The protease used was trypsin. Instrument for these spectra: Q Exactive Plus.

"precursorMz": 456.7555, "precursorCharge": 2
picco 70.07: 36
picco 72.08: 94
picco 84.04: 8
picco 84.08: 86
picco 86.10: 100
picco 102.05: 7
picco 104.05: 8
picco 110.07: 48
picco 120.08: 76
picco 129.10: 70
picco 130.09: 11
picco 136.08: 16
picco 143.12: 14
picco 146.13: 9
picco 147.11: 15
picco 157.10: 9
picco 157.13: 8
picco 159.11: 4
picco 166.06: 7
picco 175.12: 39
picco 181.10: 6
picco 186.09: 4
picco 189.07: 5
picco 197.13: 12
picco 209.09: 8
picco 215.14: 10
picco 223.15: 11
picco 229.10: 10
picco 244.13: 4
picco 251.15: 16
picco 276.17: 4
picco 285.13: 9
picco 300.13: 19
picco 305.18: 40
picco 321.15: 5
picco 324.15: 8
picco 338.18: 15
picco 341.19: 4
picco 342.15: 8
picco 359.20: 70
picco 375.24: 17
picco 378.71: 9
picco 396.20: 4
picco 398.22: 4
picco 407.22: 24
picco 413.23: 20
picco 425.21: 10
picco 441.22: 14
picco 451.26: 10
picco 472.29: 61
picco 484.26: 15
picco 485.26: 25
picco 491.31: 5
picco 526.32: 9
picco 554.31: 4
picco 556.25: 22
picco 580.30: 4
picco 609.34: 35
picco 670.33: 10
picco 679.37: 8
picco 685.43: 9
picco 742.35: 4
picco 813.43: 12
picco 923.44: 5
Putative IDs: {"VGFHLPSR": "99%"}
PTMs: none
Monoisotopic mass: 911.4977 Da
Error: -1.4 ppm
Share of listed intensity explained: 64%
Cleavages seen: 6 of 7
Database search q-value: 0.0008
Termini: one end was not made by the enzyme
Peak labels: {"imm P": 70.07, "imm V": 72.08, "imm L/I": 86.10, "imm H": 110.07, "imm F": 120.08, "a(2)": 129.10, "b(2)": 157.10, "y(1)": 175.12, "internal HL-CO": 223.15, "internal HL": 251.15, "a(3)": 276.17, "internal FH": 285.13, "y(5)++": 305.18, "y(3)-H2O": 341.19, "internal GFH": 342.15, "y(3)": 359.20, "y(6)++": 378.71, "y(7)-H2O++": 398.22, "y(7)++": 407.22, "a(4)": 413.23, "b(4)": 441.22, "y(4)": 472.29, "b(5)": 554.31, "y(5)": 609.34, "y(7)": 813.43}